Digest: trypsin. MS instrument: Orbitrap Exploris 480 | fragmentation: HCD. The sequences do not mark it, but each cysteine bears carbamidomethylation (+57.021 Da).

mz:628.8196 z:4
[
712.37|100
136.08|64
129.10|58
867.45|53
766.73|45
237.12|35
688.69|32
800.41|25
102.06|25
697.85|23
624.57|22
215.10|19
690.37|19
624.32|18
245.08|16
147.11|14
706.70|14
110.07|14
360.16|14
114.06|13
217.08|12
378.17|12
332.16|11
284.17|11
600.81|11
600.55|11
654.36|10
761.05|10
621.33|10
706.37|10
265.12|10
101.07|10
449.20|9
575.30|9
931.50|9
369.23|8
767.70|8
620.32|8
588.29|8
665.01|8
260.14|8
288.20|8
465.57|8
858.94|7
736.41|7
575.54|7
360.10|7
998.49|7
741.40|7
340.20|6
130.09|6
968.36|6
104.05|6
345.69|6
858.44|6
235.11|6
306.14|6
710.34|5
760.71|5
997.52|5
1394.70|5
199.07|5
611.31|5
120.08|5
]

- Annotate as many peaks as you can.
  147.11 y(1)
284.17 y(2)
654.36 y(5)
998.49 y(8)
1394.70 y(12)
697.85 y(12)²⁺
465.57 y(12)³⁺
867.45 y(15)²⁺
931.50 y(16)²⁺
621.33 y(16)³⁺
665.01 y(17)³⁺
688.69 y(18)³⁺
712.37 y(19)³⁺
766.73 y(20)³⁺
575.30 y(20)⁴⁺
800.41 y(21)³⁺
600.55 y(21)⁴⁺
114.06 b(1)
215.10 b(2)
378.17 b(3)
449.20 b(4)
129.10 y(1)-H2O
130.09 y(1)-NH3
858.44 y(15)-H2O²⁺
858.94 y(15)-NH3²⁺
360.16 b(3)-H2O
624.32 precursor-H2O⁴⁺
624.57 precursor-NH3⁴⁺
199.07 internal ES-H2O
217.08 internal ES
235.11 internal YA
237.12 internal TY-CO
260.14 internal MK
265.12 internal TY
306.14 internal YAA
340.20 internal KPN
101.07 imm Q
102.06 imm E
104.05 imm M
110.07 imm H
136.08 imm Y
575.54 y(20)⁴⁺ isotope
600.81 y(21)⁴⁺ isotope

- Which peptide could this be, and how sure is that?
  (ac)-ATYAAMKPNKPGLEESQEQIHK
ID confidence: firm